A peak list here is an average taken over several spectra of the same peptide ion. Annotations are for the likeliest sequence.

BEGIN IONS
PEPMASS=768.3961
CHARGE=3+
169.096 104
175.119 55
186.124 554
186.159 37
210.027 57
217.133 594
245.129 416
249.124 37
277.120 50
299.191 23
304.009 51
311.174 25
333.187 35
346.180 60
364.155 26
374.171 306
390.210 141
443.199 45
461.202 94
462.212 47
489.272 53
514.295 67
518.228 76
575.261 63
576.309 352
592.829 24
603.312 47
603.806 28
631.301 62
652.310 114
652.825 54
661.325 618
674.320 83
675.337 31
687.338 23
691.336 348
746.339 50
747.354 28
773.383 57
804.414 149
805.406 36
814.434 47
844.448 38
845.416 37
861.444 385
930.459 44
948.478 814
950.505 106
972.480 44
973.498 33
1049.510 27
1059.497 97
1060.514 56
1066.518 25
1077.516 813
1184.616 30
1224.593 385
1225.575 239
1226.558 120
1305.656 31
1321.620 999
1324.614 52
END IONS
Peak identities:
ion	m/z
y1 +R	175.119
y3 +NG	346.180
y4 +D	461.202
y5 +G	518.228
y6 +G	575.261
y7 +V	674.320
y8 +V	773.383
y11 +GAA	972.480
b8	814.434
b12	1184.616
b12(2+)	592.829
y4-18	443.199
y4 isotope	462.212
y11 isotope	973.498
Plausible peptides:
1) LSLRGESAPTTAFGAAVVGGDNGR, probability 90%
Elemental formula: C97H159N31O34
Explained intensity: 8%
Bond coverage: 10 of 23
Protein's organism: Escherichia coli
Residues whose order the peaks leave open: L1-A8, P9-A12, G14-A16, N22-G23

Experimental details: This one is from Escherichia coli. The fragments were produced by HCD.